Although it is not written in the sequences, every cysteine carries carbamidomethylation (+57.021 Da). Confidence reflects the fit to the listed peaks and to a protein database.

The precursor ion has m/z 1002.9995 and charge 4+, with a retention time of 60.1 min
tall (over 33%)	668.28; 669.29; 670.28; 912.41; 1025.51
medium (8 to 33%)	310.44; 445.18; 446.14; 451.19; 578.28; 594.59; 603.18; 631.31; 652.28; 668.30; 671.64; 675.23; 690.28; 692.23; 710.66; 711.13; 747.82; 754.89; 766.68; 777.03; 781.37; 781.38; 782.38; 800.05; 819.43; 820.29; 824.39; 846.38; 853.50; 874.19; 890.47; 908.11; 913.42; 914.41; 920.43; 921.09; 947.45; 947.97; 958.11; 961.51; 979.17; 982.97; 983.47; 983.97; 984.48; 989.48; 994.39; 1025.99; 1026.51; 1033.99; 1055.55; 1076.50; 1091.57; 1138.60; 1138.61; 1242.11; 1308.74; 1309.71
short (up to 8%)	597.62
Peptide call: EM[+15.9949]QSEAGAAGALHGALAAGAIATTFTASQGLLLMIPNM[+15.9949]YK
Estimated confidence: 85%
Competing matches: none
Chemical formula: C174H282N46O56S3
Theoretical neutral mass: 4007.9795 Da
Precursor error: -2.6 ppm
Matched intensity: 35%
Bonds covered: 10 of 39
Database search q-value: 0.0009
Observed mass: 4007.969 Da
Order not fixed by the main ion series: E1-A6, G7-I21, T24-Q29, G30-L31, P36-K40
Peak annotations: 668.28 -> y(5), 781.38 -> y(6), 912.41 -> y(7), 1025.51 -> y(8), 1138.60 -> y(9), 1308.74 -> y(11), 692.23 -> b(6), 947.45 -> b(21)++, 982.97 -> b(22)++, 1033.99 -> b(23)++, 603.18 -> b(5)-H2O, 675.23 -> b(6)-NH3, 913.42 -> y(7) 13C, 1309.71 -> y(11) 13C

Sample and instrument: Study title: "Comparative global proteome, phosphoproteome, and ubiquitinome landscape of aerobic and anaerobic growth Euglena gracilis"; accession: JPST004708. Material from Euglena gracilis was analysed. Recorded for this sample: strain: NIES-48; material: cells; treatment: anaerobic (sealed, dark, no shaking, 2 days); medium: nitrogen-free modified Cramer-Myers medium pH 3.5; extract: K-epsilon-GG ubiquitin remnant peptide enrichment; method: timsTOF HT, 60 min gradient, DDA. The digesting enzyme was trypsin. The fragment scans are low resolution (about ±0.5 m/z).